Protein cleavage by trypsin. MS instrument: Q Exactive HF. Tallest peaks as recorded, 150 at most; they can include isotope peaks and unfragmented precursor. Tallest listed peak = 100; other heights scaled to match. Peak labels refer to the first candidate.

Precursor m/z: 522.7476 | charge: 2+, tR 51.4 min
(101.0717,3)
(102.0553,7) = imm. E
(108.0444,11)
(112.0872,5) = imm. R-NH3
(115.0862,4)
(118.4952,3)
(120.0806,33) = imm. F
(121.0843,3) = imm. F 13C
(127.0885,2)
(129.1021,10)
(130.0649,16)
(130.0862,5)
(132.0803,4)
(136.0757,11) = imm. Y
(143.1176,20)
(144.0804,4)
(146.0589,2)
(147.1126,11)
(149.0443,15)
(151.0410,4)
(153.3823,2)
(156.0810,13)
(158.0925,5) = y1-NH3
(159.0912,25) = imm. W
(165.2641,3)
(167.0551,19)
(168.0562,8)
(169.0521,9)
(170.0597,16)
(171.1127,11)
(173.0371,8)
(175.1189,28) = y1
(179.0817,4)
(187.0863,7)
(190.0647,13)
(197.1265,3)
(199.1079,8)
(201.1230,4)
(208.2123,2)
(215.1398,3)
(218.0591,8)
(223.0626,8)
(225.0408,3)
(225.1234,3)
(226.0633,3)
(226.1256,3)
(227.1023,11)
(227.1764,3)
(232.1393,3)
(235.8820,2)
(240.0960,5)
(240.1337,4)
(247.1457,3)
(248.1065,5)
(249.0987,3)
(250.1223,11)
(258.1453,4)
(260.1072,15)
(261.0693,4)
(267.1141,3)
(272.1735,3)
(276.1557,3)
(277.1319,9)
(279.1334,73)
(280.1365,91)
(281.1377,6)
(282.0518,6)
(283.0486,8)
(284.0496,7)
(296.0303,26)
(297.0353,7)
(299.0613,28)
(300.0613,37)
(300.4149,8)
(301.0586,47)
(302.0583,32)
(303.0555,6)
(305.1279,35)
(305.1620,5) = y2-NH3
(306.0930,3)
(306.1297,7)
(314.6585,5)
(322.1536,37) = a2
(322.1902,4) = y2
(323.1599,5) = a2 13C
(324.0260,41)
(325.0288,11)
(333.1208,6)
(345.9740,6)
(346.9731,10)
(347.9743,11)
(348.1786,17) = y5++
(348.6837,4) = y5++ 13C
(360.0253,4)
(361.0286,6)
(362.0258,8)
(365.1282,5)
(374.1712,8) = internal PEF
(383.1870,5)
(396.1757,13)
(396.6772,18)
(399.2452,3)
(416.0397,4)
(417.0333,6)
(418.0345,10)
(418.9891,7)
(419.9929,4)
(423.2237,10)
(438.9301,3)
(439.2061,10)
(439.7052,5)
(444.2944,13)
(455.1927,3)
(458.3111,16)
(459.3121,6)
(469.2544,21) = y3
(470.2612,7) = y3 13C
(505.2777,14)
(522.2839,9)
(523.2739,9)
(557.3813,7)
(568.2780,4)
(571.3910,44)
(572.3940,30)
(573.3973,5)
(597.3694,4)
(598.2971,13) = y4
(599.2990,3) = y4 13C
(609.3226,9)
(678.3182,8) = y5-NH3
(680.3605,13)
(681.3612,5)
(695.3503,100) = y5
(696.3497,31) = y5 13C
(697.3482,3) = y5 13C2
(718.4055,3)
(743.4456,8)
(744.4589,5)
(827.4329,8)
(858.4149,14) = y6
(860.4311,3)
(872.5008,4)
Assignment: WYPEFFR 90%
PTMs: none
Formula: C54H65N11O11
Theoretical neutral mass: 1043.4865 Da
Error: -5.6 ppm
Explained intensity: 24%